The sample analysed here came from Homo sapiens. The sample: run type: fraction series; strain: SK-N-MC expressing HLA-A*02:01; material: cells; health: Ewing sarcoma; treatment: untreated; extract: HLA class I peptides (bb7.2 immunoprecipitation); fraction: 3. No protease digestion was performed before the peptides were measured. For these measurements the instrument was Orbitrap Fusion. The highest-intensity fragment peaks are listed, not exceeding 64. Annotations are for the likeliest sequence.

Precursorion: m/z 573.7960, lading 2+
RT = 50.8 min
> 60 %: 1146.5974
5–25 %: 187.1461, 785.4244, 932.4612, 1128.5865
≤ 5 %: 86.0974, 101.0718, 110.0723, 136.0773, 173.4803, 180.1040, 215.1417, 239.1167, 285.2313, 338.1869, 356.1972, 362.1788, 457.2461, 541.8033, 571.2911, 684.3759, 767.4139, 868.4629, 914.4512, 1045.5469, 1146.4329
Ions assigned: 356.1972: y3 +HSL, 457.2461: y4 +T, 571.2911: y5 +N, 684.3759: y6 +L, 785.4244: y7 +T, 932.4612: y8 +M(ox), 1045.5469: y9 +L, 215.1417: b2 +TL, 362.1788: b3 +M(ox), 338.1869: y3-H2O, 767.4139: y7-H2O, 868.4629: y8-CH4SO, 914.4512: y8-H2O, 187.1461: a2, 541.8033: prec-CH4SO++, 1146.5974: prec, 86.0974: L/I immonium, 110.0723: H immonium
Putative IDs: {"TLM(ox)TLNTHSL": "99%"}
Modifications: oxidation on M3 | Theoretical neutral mass: 1145.5751 Da | Error: +2.1 ppm | Explained intensity: 91% | From protein: NADH-ubiquinone oxidoreductase chain 4L (MT-ND4L, P03901) | Residues: 45-54 | Species: Homo sapiens | Neutral mass: 1145.577 Da | Order not fixed by the main ion series: H8-L10